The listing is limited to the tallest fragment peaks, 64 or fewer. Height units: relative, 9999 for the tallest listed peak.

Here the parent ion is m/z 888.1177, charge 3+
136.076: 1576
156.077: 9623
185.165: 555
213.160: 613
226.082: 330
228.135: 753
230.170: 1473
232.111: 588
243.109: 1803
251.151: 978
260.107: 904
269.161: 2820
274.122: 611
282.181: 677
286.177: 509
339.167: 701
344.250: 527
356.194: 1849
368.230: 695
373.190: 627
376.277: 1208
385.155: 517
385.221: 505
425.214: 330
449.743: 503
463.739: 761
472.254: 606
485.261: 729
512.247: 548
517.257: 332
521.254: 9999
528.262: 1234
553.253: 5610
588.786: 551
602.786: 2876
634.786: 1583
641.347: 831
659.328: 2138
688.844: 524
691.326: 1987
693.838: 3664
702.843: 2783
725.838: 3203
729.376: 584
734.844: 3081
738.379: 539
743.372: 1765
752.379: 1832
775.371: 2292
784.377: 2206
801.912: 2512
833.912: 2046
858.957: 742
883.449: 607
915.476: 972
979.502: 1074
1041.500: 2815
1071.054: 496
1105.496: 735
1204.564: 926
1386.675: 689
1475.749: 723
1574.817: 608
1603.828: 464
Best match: [+229.1629]-RM[+15.9949]PC[+57.0215]AEDYLSVVLNQLC[+57.0215]VLH [likely, 80%] or [+229.1629]-RMP[+15.9949]C[+57.0215]AEDYLSVVLNQLC[+57.0215]VLH [long shot, 15%]
Same sequence; the site is what is uncertain.
Protein match: Albumin (ALB, P02768)
Annotation, assuming the first:
136.076: Y immonium
156.077: y1
185.165: int. VL-CO
213.160: int. VL
228.135: int. LN
230.170: tag ion
232.111: int. C[+57.0215]V-CO
243.109: int. NQ
251.151: y2-H2O
260.107: int. C[+57.0215]V
269.161: y2
274.122: int. LC[+57.0215]
286.177: int. SVV
356.194: int. LNQ
368.230: y3
373.190: int. LC[+57.0215]V
528.262: y4
553.253: b7^2
634.786: b8^2
641.347: y5
691.326: b9^2
725.838: b10-H2O^2
734.844: b10^2
752.379: y6-NH3
775.371: b11-H2O^2
784.377: b11^2
833.912: b12^2
883.449: y7
979.502: y8-NH3
1041.500: b7-CH4SO
1105.496: b7
1204.564: b8-CH4SO

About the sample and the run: Origin (species): Homo sapiens. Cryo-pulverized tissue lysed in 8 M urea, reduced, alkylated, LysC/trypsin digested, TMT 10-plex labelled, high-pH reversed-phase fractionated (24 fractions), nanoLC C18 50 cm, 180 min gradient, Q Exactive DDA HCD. Sample details: material: lung tissue; clinical group: never-smoker lung adenocarcinoma without EGFR or ALK alteration; extract: tryptic peptides, high-pH reversed-phase fraction, global proteome; fraction: 21. Digestion was done with trypsin. Tandem mass spectra were obtained on Q Exactive by means of HCD fragmentation.